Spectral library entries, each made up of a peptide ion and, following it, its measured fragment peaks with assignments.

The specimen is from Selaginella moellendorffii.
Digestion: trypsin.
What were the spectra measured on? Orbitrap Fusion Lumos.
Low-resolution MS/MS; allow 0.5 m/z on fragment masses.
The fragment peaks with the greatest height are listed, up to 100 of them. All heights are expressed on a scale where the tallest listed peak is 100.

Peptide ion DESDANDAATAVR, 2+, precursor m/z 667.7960
1160.8/11 <b12>; 1091.7/9 <y11 M+1>; 1090.8/13 <y11>; 1004.7/7; 973.6/6 <b10-NH3>; 919.6/7; 896.2/7; 889.8/8;
888.7/7 <y9>; 872.1/6; 855.1/6; 847.5/7; 846.4/7; 834.6/13; 828.1/7; 825.5/7;
819.6/6; 818.6/18; 817.6/19 <y8>; 815.8/6; 812.7/7; 804.2/7; 803.1/6; 799.8/12;
797.3/7; 778.4/7; 772.6/8; 768.9/5; 764.4/5; 762.2/6; 759.1/7; 703.7/6 <y7>;
698.4/6; 691.5/7; 660.2/34; 659.1/100 <prec-H2O++>; 658.2/20; 657.1/21; 656.3/37; 655.4/23;
654.0/10; 653.2/42; 652.2/6; 651.5/27; 650.5/64; 649.7/23; 648.8/8; 648.1/6;
647.3/20; 646.5/25; 644.6/10; 643.2/9; 642.0/19; 641.1/6; 640.4/5; 639.6/8;
638.9/8; 637.7/8; 636.6/8; 635.9/18; 634.7/11; 633.4/11; 632.6/24 <b6>; 630.0/9;
619.7/9; 617.5/11; 616.3/7; 615.7/11; 614.8/8; 612.8/9; 608.2/7; 605.3/6;
603.7/10; 597.4/8; 595.5/8; 594.6/15; 593.7/7; 592.8/8; 589.5/10; 588.2/8;
584.9/6; 584.1/12; 583.2/13; 579.3/6; 578.4/6; 572.3/10; 571.0/6; 570.0/6;
562.1/9; 552.4/7; 546.0/12 <y11++>; 536.7/5; 517.4/19 <y5>; 514.5/5; 506.4/11; 497.4/6;
484.4/5; 446.4/24 <y4>; 430.1/26; 429.3/11 <b4-H2O>
Certainty: 99%

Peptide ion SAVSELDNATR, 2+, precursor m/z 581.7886
1016.7/6; 1015.8/6; 1014.7/7; 1005.8/6 <y9 M+1>; 1004.8/13 <y9>; 989.8/5 <b10 M+1>; 988.8/10 <b10>; 977.7/17;
976.8/5; 971.7/5 <b10-NH3>; 906.6/32 <y8 M+1>; 905.6/100 <y8>; 888.6/11; 887.6/17 <b9>; 879.7/5; 878.6/13;
870.6/6 <b9-NH3>; 861.6/7; 848.6/7; 847.8/5; 819.6/12 <y7 M+1>; 818.6/31 <y7>; 816.6/6 <b8>; 807.0/5;
800.7/10; 799.9/12; 793.8/5; 792.5/9; 791.6/16; 790.6/22; 778.8/6; 758.7/8;
735.6/11; 734.4/5; 731.5/5; 719.6/8; 718.7/17; 702.5/10 <b7>; 690.5/20 <y6 M+1>; 689.5/61 <y6>;
661.5/6; 660.8/7; 636.5/10; 617.6/6; 577.5/5 <y5 M+1>; 576.5/27 <y5>; 575.7/10; 573.5/64;
572.7/73 <prec-H2O++>; 571.7/17; 570.4/13; 569.3/18; 566.7/11; 565.2/20; 564.3/41; 563.3/14;
561.3/6; 560.4/13; 559.6/10; 558.6/8; 557.4/5; 555.6/5; 554.7/9; 551.5/5;
550.5/11; 547.3/12; 538.6/6; 534.0/10; 528.4/5; 521.5/9; 520.2/5; 518.4/5;
510.4/7; 508.4/5; 503.0/70 <y9++>; 494.0/5; 489.5/5; 488.6/5; 480.9/10; 475.3/5 <b5 M+1>;
474.3/17 <b5>; 464.6/7; 462.3/7 <y4 M+1>; 461.4/23 <y4>; 456.3/12 <b5-H2O>; 453.3/5; 452.3/6; 438.3/5;
429.3/5; 426.4/7; 409.1/6; 353.3/6; 347.3/7 <y3>; 345.3/5 <b4>; 310.3/5; 276.3/10 <y2>;
272.2/5; 258.3/12 <b3>; 255.1/7; 213.2/6
Certainty: 99%

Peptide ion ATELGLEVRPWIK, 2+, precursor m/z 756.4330
1367.0/22 <b12 M+1>; 1366.0/45 <b12>; 1340.1/6 <y11>; 1253.9/10 <b11 M+1>; 1253.0/24 <b11>; 1212.0/9 <y10 M+1>; 1211.0/19 <y10>; 1194.0/5 <y10-NH3>;
1098.9/46 <y9 M+1>; 1097.9/100 <y9>; 1080.9/8 <y9-NH3>; 1079.9/6 <y9-H2O>; 1064.9/5; 1041.9/14 <y8 M+1>; 1040.9/32 <y8>; 1008.9/7;
970.7/25 <b9 M+1>; 969.8/73 <b9>; 952.9/5; 951.9/12; 945.9/4; 936.8/5; 928.8/21 <y7 M+1>; 927.8/67 <y7>;
923.8/5; 911.8/5; 910.8/6; 909.8/8 <y7-H2O>; 903.8/6; 894.7/5; 882.2/8; 868.3/6;
856.6/7; 822.7/5; 813.7/6 <b8>; 806.3/4; 804.4/28; 800.5/4; 799.7/16 <y6 M+1>; 798.7/68 <y6>;
795.5/13; 785.7/7; 784.8/7; 781.7/4 <y6-NH3>; 747.7/46 <prec-H2O++>; 746.8/16; 745.2/9; 744.4/8;
742.7/10; 741.4/6; 740.4/7; 739.6/11; 738.8/16; 737.8/5; 735.7/7; 734.8/16;
734.0/8; 732.0/7; 730.9/9; 729.9/11; 728.8/5; 726.8/7; 725.9/6; 724.8/8;
723.7/11; 722.3/9; 721.1/21 <y12++>; 717.1/8; 715.4/6; 714.4/11; 707.1/10; 700.6/15 <y5 M+1>;
699.7/41 <y5>; 697.7/7; 696.6/11 <b7-H2O>; 683.7/11 <b12++>; 682.6/6 <y5-NH3>; 681.6/6 <y5-H2O>; 674.8/5; 670.8/42 <y11++>;
669.6/5; 668.6/5; 661.7/20 <y11-H2O++>; 653.7/5; 652.6/10; 626.9/7; 613.1/5; 606.2/52 <y10++>;
585.6/5 <b6>; 571.5/5; 567.5/11 <b6-H2O>; 549.6/18 <y9++>; 544.5/9 <y4 M+1>; 543.5/37 <y4>; 472.4/5 <b5>; 454.4/7 <b5-H2O>;
415.4/4 <b4>; 397.4/7 <b4-H2O>; 302.2/5; 284.2/12
Certainty: 99%

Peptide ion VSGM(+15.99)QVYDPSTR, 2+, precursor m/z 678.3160
1217.8/6; 1080.8/6; 1079.7/9; 1071.9/10; 1070.8/20; 1069.7/10; 1063.7/6; 975.7/11;
974.8/6; 966.7/6; 965.8/20; 955.8/7; 924.5/5; 908.5/5; 897.6/25 <b8 M+1>; 896.6/74 <b8>;
879.6/8 <b8-NH3>; 878.6/8 <b8-H2O>; 868.6/6 <a8>; 864.5/6; 855.3/7; 838.7/15 <y7 M+1>; 837.6/25 <y7>; 820.4/8;
814.9/9; 801.5/9; 797.5/8; 782.6/5 <b7 M+1>; 781.5/20 <b7>; 773.8/10; 764.7/5; 763.7/8;
739.5/28 <y6 M+1>; 738.5/97 <y6>; 722.8/10; 710.5/5; 670.8/8; 669.6/85 <prec-H2O++>; 668.8/51; 667.6/25;
666.8/35; 665.6/26; 664.4/21; 661.4/22; 660.5/58; 659.6/35; 658.5/9; 657.5/6;
656.8/6; 655.8/14; 654.4/8; 653.5/7; 652.6/8; 652.0/12; 647.1/23; 646.4/27;
645.7/15; 644.8/7; 643.1/11; 642.3/5; 641.3/7; 640.2/16; 638.5/6; 637.8/18;
637.0/11; 634.7/5; 634.0/6; 633.1/6; 629.6/12; 628.8/11; 628.1/7; 627.4/8;
625.6/5; 623.8/6; 620.5/5; 619.6/10 <b6 M+1>; 618.5/41 <b6>; 617.9/5; 616.1/6; 607.7/13;
605.1/11; 601.5/13 <b6-NH3>; 600.6/8; 590.5/6; 585.4/17 <y10++>; 583.4/7; 578.3/7; 577.2/12;
576.3/15 <y5 M+1>; 575.4/36 <y5>; 556.8/11; 554.4/12; 545.4/6; 542.8/6; 536.5/5; 519.2/12;
502.3/9 <b5-NH3>; 491.2/7; 461.3/14 <y4 M+1>; 460.4/100 <y4>
Certainty: 99%